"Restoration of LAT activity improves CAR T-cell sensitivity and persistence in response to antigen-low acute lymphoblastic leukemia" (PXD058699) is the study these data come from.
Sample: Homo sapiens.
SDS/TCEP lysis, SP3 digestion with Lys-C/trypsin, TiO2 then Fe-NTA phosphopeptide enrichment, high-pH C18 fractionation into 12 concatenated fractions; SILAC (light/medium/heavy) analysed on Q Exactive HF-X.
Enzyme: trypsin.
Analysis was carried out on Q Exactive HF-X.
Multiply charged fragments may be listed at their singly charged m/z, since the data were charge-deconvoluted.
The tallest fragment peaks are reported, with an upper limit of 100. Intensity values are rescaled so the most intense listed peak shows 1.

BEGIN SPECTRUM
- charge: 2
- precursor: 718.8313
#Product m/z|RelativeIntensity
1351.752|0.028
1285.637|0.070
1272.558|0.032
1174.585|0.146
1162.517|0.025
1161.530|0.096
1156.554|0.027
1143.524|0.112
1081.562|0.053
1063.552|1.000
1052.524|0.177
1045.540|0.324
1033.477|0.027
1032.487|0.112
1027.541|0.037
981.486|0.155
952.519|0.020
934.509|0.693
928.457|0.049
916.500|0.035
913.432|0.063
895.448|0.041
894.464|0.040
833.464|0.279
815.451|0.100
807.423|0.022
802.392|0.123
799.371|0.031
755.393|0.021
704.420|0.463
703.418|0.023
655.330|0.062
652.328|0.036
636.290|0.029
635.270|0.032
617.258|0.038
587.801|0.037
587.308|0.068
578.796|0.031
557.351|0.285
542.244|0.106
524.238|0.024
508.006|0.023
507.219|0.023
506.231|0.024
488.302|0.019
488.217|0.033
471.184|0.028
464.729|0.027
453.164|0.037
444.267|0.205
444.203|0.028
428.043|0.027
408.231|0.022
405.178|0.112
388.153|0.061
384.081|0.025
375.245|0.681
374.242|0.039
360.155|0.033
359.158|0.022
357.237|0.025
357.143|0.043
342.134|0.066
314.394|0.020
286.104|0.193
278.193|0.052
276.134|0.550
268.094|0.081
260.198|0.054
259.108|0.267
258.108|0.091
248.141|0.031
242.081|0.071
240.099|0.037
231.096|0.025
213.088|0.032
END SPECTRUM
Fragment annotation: y2+ 278.193; y3+ 375.245; y4+ 542.244; y5+ 655.330; y6+ 802.392; y8+ 1032.487; y9+ 1161.530; b2+ 276.134; b3+ 405.178; b4+ 506.231; b5+ 635.270; y3-H2O+ 357.237; y4-H3PO4+ 444.267; y4-H2O+ 524.238; y5-H3PO4+ 557.351; y6-H3PO4+ 704.420; y7-H3PO4+ 833.464; y7-H2O+ 913.432; y8-H3PO4+ 934.509; y9-H3PO4+ 1063.552; y9-H2O+ 1143.524; y10-NH3+ 1272.558; y10-H2O++ 636.290; b2-NH3+ 259.108; b3-NH3+ 388.153; b4-H2O+ 488.217; b5-H2O+ 617.258; a2+ 248.141; int ET-H2O 213.088; int ET 231.096; int QE-H2O 240.099; int QE 258.108; int QET 359.158
Proposed peptide: FQETEFLS(+79.97)PPR(+6.02) (confidence 0.99)
Formula: C56[13C]6H92N15O22P
Calculated mass: 1435.6480 Da
Error: +0.0 ppm
Explained intensity: 70%
Protein: Lamina-associated polypeptide 2, isoform alpha (TMPO, P42166)
Position in protein: 417-427
Taxon: Homo sapiens
Measured neutral mass: 1435.648 Da